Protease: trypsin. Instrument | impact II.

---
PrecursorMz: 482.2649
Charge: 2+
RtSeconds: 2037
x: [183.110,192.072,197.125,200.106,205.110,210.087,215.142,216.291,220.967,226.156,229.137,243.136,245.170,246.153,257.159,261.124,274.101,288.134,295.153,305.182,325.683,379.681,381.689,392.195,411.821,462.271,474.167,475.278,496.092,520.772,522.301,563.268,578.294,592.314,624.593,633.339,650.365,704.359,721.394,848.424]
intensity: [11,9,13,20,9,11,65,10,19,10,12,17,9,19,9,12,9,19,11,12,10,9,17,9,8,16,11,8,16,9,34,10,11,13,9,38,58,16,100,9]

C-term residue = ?
Arginine, symbol R.

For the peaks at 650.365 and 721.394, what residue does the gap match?
Measured gap 71.029 versus residue mass 71.037: a match to alanine (A).

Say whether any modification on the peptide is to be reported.
Modifications to report: none.

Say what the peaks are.
246.153 y2 +AR, 522.301 y4 +IY, 650.365 y5 +Q, 325.683 y5²⁺, 721.394 y6 +A, 243.136 b2 +EL, 392.195 y3-NH3, 633.339 y5-NH3, 704.359 y6-NH3, 215.142 a2

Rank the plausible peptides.
ELAQIYAR
Confidence in the match: 95%

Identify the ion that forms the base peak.
m/z 721.394 represents y6, namely the last 6 residues (AQIYAR), charge 1+.

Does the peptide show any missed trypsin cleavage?
None present.